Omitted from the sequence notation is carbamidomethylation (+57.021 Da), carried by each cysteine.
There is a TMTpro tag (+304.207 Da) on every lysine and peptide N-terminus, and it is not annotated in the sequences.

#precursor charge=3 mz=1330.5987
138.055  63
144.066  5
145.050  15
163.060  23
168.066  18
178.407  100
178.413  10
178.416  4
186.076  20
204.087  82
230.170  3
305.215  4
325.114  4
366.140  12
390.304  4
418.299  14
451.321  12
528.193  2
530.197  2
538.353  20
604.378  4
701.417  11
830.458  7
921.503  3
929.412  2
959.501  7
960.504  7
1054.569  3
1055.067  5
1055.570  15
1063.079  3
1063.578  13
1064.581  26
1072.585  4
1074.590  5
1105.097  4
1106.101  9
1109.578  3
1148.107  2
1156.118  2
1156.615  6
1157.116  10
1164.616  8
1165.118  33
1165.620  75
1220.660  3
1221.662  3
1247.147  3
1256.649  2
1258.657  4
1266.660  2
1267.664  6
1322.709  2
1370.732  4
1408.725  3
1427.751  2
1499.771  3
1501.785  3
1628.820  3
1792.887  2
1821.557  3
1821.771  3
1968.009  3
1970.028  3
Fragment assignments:
451.321 y1 +K
538.353 y2 +S
701.417 y3 +Y
830.458 y4 +E
959.501 y5 +E
1072.585 y6 +L
418.299 b1 +L
604.378 b2 +W
1054.569 y6-H2O
390.304 a1
138.055 HexNAc fragment
144.066 HexNAc fragment
168.066 HexNAc-2H2O
186.076 HexNAc-H2O
204.087 HexNAc
366.140 HexHexNAc
528.193 Hex2HexNAc
1063.079 Y0++
1164.616 Y1++
305.215 tag ion
960.504 y5 isotope
Potential peptides: {"LWN[Glycan:HexNAc2Hex9]STFLEEYSK": "probable"}
Modified residues: an N-glycan of composition HexNAc2Hex9 on N3 | Chemical formula: C157[13C]14H267N19[15N]4O83 | Mass error: +0.3 ppm | Backbone bonds with an ion: 8 of 11 | Neutral mass: 3988.774 Da | Order not fixed by the main ion series: N3-F6

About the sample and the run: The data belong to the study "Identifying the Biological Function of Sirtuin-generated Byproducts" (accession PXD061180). Organism(s): Homo sapiens. The sample: strain: HCT116; material: cell lysate; extract: soluble fraction after 48-58 °C heat gradient; multiplexed treatments: water control, O-acetyl-ADP-ribose, ADP-ribose, nicotinamide, NAD, AMP (1 mM each). Protein digestion was performed with trypsin. Mass spectrometer Orbitrap Fusion Lumos, fragmentation HCD.